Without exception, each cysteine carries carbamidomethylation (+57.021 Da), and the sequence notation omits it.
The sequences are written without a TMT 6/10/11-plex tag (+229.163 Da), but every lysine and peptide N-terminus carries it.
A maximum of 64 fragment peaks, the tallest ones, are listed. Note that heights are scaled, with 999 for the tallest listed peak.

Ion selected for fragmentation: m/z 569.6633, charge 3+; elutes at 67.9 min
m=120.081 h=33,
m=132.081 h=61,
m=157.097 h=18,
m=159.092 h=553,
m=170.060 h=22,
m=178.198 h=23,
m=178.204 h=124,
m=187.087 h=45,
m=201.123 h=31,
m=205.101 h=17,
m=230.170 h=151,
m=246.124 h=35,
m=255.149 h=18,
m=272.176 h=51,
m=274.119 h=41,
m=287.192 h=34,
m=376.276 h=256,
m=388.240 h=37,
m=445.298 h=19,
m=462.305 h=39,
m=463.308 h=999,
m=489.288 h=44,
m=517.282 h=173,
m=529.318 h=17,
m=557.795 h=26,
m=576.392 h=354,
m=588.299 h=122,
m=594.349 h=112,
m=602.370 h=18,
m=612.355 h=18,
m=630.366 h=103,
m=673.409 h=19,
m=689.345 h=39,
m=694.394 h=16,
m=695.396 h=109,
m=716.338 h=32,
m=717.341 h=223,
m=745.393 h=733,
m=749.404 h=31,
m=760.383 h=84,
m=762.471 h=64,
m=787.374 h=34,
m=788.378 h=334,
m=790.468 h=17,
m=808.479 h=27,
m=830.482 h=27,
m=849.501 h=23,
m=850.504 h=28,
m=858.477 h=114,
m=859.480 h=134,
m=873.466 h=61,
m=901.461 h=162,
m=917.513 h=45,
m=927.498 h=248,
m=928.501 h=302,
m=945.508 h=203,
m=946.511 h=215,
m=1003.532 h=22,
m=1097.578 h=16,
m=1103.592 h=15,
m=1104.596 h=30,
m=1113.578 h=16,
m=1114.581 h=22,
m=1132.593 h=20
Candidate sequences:
1. GTELDLSWISK (high)
Formula: C72[13C]8H129N15[15N]2O23
Calculated mass: 1705.9656 Da
Error: +1.4 ppm
Share of listed intensity explained: 64%
Bonds covered: 10 of 10
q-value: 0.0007
Precursor neutral mass: 1705.968 Da
What each peak is: 159.092 is immonium W, 201.123 is LS internal, 230.170 is intact tag, 246.124 is SW-CO internal, 274.119 is SW internal, 287.192 is b1, 376.276 is y1, 388.240 is b2, 445.298 is y2-H2O, 463.308 is y2, 489.288 is a3, 517.282 is b3, 576.392 is y3, 602.370 is a4, 612.355 is b4-H2O, 630.366 is b4, 745.393 is b5, 762.471 is y4, 830.482 is a6, 849.501 is y5, 858.477 is b6, 917.513 is a7, 927.498 is b7-H2O, 945.508 is b7, 946.511 is b7 isotope, 1113.578 is b8-H2O
Likely interfering peptide: GWDEALLTMSK (3+, m/z 570.32): 588.299 is b3, 594.349 is y3, 695.396 is y4, 717.341 is b4, 788.378 is b5, 808.479 is y5, 901.461 is b6

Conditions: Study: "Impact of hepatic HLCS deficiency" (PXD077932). Source organism: Mus musculus. Conditions of this sample: run type: fraction series; material: liver; genotype: Hlcs floxed; time: 24 h fasted; tmt mix: eGFP-injected control and iCre-injected Hlcs liver knockout; fraction: 9. Proteolysis: trypsin. Which instrument and fragmentation? Orbitrap Fusion Lumos and HCD.